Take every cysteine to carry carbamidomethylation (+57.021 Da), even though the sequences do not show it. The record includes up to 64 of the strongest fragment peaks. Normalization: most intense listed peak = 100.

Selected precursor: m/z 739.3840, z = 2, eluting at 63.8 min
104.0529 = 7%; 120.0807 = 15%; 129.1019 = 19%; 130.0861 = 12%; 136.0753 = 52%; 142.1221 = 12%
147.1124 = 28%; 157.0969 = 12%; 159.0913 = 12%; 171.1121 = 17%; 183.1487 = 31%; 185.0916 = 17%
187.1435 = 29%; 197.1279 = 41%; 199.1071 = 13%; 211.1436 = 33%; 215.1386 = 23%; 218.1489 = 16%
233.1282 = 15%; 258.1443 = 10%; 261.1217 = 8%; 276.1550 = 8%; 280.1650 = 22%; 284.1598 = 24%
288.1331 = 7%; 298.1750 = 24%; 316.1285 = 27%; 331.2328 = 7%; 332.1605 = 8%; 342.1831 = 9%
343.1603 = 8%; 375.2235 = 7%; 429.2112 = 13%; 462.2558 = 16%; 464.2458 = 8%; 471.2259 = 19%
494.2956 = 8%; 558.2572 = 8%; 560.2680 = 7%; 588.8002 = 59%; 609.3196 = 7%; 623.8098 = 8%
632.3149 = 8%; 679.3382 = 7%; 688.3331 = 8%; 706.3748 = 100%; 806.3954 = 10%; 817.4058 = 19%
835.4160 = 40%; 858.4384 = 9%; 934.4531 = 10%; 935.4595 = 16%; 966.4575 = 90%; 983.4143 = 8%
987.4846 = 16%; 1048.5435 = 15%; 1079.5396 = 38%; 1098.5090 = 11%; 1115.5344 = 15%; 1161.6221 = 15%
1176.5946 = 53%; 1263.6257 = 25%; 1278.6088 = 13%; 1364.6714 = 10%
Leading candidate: ITSPLMEPFSVEK
P(correct): 0.99
Modified residues: none; Calculated monoisotopic mass: 1476.7534 Da; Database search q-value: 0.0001; Order not shown by the fragments: none
Fragment matches: imm M (104.05), imm F (120.08), y1-H2O (129.10), y1-NH3 (130.09), y1 (147.11), internal SP-CO (157.10), internal PL-CO (183.15), internal SP (185.09), a2 (187.14), b2-H2O (197.13), internal PL (211.14), b2 (215.14), y2-H2O (258.14), y2 (276.16), internal SPL-H2O (280.17), b3-H2O (284.16), internal SPL (298.18), internal PFS (332.16), internal PLM (342.18), y3 (375.22), y4 (462.26), internal PLME (471.23), b5-H2O (494.30), internal PFSVE (560.27), y10++ (588.80), y5 (609.32), y11++ (632.31), y6 (706.37), y7-H2O (817.41), y7 (835.42), y8 (966.46), y9 (1079.54), y10 (1176.59), y11 (1263.63), y12 (1364.67)
Probably mixed in: WELLQQVDTSTR [z=2] - b2 (316.13), b3 (429.21), y4 (464.25), y7 (806.40), y8 (934.45)

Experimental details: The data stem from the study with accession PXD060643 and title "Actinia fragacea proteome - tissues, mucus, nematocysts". The sample originates from Actinia fragacea. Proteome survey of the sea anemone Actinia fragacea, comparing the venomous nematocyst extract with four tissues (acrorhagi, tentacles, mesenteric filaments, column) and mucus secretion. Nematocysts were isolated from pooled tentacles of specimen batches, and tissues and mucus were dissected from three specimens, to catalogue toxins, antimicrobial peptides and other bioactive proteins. SDT lysis with sonication (tissues homogenised), FASP with trypsin digestion, C18 desalting; nano-LC-MS/MS on PepMap C18 column, Q Exactive HF, positive mode, data-dependent top-15 acquisition. Conditions of this sample: material: nematocysts; extract: SDT buffer protein extract, trypsin digest. The enzyme used for digestion was trypsin. Measured on Q Exactive HF.